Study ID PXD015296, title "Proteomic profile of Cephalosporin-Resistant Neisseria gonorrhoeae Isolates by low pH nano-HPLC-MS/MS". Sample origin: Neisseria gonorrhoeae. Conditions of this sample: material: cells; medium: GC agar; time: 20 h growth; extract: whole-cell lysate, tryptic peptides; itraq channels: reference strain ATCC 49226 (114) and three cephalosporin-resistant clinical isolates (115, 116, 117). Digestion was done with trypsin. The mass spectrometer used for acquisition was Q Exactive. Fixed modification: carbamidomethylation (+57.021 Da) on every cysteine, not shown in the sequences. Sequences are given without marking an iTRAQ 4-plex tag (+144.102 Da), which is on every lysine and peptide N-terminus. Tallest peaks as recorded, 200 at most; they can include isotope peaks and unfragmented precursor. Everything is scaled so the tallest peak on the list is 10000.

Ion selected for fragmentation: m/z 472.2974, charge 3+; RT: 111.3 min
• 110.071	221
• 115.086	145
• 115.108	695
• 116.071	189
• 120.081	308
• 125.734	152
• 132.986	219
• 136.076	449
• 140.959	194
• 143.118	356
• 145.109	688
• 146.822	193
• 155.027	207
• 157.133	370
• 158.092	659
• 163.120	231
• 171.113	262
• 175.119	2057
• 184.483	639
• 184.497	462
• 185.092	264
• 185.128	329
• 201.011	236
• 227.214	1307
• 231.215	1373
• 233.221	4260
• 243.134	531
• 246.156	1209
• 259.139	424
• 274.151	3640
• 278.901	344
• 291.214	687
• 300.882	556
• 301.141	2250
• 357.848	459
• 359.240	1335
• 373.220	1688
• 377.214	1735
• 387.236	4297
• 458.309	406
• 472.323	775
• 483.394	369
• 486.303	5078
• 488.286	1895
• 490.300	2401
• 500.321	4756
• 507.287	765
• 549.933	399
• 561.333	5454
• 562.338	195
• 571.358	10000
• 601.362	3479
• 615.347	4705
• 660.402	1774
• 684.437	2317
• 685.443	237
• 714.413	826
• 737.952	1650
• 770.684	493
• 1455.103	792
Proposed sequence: ELIAIAVAITTR (confidence 99%)
Chemical formula: C61[13C]3H115N16[15N]O18
Theoretical neutral mass: 1413.8677 Da
Precursor error: +1.9 ppm
Intensity explained: 55%
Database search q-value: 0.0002
Order not fixed by the main ion series: none
Identified fragments: y1 at 175.119; y3 at 377.214; y4 at 490.300; y5 at 561.333; y6 at 660.402; b1 at 274.151; b2 at 387.236; b3 at 500.321; b4 at 571.358; b5 at 684.437; y1-17 at 158.092; y2-17 at 259.139; y7-17 at 714.413; a1 at 246.156; a2 at 359.240; int AV-28 at 143.118; int IA-28 at 157.133; int AV at 171.113; int IA at 185.128; intact tag at 145.109; tag reporter at 115.108; y5 13C at 562.338; b5 13C at 685.443